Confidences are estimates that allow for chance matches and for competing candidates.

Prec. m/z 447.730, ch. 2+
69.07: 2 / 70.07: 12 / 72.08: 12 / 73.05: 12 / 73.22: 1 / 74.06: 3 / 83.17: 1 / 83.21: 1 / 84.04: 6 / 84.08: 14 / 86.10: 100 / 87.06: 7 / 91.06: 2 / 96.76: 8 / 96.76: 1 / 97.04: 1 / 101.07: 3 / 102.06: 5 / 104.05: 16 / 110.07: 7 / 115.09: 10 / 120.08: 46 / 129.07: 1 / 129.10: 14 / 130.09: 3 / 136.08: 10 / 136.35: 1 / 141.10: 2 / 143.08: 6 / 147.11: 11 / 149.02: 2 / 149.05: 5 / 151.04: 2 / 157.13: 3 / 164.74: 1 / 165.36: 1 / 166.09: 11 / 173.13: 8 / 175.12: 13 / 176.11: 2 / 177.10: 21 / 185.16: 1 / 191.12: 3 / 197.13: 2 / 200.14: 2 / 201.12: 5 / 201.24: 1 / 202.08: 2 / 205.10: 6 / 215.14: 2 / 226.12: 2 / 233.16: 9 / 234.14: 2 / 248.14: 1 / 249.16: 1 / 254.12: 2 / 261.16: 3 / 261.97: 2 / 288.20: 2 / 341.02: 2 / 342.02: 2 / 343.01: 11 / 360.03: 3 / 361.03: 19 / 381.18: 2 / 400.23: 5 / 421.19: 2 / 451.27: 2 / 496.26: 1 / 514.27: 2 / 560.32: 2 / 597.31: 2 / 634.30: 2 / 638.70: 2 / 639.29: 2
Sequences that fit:
#1 IFNVC(cam)NK (80%)
Precursor neutral mass: 893.445 Da
Fragment ions: 72.08 [imm(V)] | 84.08 [imm(K-NH3)] | 86.10 [imm(L/I)] | 87.06 [imm(N)] | 120.08 [imm(F)] | 129.10 [y1-H2O] | 130.09 [y1-NH3] | 147.11 [y1] | 233.16 [a2] | 261.16 [b2] | 421.19 [y3] | 634.30 [b5]

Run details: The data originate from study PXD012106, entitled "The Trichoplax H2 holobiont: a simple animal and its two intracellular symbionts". This one is from Trichoplax sp. H2. Experimental condition: material: whole animals. The digest was prepared with trypsin. The instrument was Q Exactive, and the fragmentation method was HCD.